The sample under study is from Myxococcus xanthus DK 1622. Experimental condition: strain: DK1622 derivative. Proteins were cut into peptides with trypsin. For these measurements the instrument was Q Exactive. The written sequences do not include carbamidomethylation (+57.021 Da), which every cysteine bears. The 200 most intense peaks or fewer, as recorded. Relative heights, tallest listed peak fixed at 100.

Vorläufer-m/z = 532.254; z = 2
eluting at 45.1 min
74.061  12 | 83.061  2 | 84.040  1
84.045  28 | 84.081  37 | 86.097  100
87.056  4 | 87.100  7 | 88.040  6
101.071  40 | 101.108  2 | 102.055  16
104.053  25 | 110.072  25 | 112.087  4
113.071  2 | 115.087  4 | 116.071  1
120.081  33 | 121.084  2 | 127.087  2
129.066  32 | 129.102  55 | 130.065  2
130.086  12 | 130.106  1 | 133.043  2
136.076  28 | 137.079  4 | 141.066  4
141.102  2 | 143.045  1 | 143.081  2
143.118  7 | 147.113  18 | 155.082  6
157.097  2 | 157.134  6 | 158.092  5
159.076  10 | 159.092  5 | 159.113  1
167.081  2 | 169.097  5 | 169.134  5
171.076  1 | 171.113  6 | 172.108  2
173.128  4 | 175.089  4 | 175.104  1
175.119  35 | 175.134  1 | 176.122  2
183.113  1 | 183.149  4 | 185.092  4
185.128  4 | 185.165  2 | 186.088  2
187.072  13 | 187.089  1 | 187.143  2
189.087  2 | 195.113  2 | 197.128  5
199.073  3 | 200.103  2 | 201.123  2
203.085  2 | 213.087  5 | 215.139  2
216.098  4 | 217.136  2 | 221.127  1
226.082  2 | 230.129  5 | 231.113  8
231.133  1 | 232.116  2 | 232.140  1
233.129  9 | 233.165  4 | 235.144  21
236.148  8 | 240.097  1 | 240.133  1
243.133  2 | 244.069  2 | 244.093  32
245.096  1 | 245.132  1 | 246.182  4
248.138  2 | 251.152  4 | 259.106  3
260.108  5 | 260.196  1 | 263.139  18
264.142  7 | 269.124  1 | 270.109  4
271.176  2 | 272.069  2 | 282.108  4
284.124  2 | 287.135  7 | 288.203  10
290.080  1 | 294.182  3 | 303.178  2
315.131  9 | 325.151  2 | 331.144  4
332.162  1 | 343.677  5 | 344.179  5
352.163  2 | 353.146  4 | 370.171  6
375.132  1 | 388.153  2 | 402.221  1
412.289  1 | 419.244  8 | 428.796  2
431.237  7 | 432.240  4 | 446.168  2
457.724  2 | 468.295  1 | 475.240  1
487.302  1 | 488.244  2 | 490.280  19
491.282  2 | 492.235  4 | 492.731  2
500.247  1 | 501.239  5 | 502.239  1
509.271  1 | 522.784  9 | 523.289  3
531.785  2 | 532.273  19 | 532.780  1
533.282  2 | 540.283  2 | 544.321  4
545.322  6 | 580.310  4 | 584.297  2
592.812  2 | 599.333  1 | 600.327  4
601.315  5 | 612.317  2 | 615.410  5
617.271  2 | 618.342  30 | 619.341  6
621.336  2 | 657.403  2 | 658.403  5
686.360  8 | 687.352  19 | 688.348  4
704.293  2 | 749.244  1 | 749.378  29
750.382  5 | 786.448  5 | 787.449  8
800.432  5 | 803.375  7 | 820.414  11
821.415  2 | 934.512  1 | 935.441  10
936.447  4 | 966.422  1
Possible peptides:
1) GADAMQAMLR (confidence 0.99)
Modifications: none | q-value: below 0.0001 | Protein's organism: Myxococcus xanthus | Precursor neutral mass: 1062.493 Da | Stretches of unproven order: G1-A2
Assignments: 175.119 y1; 288.203 y2; 419.244 y3; 490.280 y4; 618.342 y5; 749.378 y6; 820.414 y7; 935.441 y8; 129.066 b2; 244.093 b3; 315.131 b4; 446.168 b5; 158.092 y1-17; 271.176 y2-17; 402.221 y3-17; 601.315 y5-17; 226.082 b3-18; 101.071 a2; 216.098 a3; 287.135 a4; 331.144 internal AMQ; 84.045 imm Q-17; 86.097 imm L/I; 88.040 imm D; 104.053 imm M; 112.087 imm R-17; 87.100 imm L/I M+1; 176.122 y1 M+1; 245.096 b3 M+1; 491.282 y4 M+1; 619.341 y5 M+1; 750.382 y6 M+1; 821.415 y7 M+1; 936.447 y8 M+1